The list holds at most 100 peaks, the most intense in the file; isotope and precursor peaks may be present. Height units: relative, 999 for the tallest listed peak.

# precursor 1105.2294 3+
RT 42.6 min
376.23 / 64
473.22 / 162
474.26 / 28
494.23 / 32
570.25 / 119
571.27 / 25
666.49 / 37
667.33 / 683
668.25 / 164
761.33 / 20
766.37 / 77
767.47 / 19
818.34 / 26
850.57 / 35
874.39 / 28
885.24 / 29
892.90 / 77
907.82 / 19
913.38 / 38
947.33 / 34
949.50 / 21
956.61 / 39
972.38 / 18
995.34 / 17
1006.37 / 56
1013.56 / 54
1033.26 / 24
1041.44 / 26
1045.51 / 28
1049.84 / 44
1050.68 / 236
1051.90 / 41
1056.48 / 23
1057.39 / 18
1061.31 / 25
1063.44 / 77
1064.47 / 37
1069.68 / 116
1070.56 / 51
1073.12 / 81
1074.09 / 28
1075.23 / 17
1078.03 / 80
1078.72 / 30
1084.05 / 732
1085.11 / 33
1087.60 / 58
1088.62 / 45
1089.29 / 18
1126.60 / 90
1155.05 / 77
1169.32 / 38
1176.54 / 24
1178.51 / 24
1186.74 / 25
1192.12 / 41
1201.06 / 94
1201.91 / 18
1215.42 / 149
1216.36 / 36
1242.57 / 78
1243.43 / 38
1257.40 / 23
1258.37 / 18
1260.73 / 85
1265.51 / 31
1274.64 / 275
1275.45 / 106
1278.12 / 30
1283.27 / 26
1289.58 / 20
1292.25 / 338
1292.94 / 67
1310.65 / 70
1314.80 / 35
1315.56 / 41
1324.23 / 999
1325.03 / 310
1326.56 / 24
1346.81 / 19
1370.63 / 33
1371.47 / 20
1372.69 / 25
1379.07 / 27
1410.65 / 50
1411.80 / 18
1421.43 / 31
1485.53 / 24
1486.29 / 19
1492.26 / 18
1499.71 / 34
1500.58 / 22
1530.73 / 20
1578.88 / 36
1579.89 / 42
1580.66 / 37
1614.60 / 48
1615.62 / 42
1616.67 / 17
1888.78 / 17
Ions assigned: 376.23 (y1 +K(tmt)) | 473.22 (y2 +P) | 570.25 (y3 +P) | 667.33 (y4 +P) | 766.37 (y5 +V) | 1050.68 (y7 +HF) | 850.57 (y12^2) | 1410.65 (y21^2) | 494.23 (b2 +(tmt)-TY) | 818.34 (b5 +PVQ) | 947.33 (b6 +E) | 1370.63 (b9 +YFL) | 1499.71 (b10 +E) | 1614.60 (b11 +D) | 1201.06 (b17^2) | 1274.64 (b18^2 +F) | 1324.23 (b19^2 +V) | 1372.69 (b20^2 +P) | 1073.12 (b15-18^2) | 1265.51 (b18-18^2) | 474.26 (y2 iso1) | 571.27 (y3 iso1) | 668.25 (y4 iso1) | 767.47 (y5 iso1) | 1371.47 (b9 iso1) | 1500.58 (b10 iso1) | 1615.62 (b11 iso1)
Best hit: (tmt)-TYPVQEYFLEDC(cam)IQM(ox)THFVPPPK(tmt)
Certainty: 0.99
Elemental formula: C148[13C]8H231N31[15N]2O42S2 | Monoisotopic mass: 3312.6605 Da | Intensity explained: 45% | Cleavages seen: 13 of 22 | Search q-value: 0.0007 | Protein: ATP-dependent RNA helicase A (DHX9, Q08211) | Residues the ladder does not order: T1-Y2, P3-Q5, Y7-L9, C12-T16

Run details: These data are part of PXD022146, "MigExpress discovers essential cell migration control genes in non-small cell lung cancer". Material from Homo sapiens was analysed. Sample details: material: cultured cells (cell lysate); medium: RPMI with 10% FBS. Proteolytic enzyme: trypsin. Spectra from Orbitrap Fusion Lumos, fragmentation method CID. MS2 resolution: low (0.5 m/z tolerance).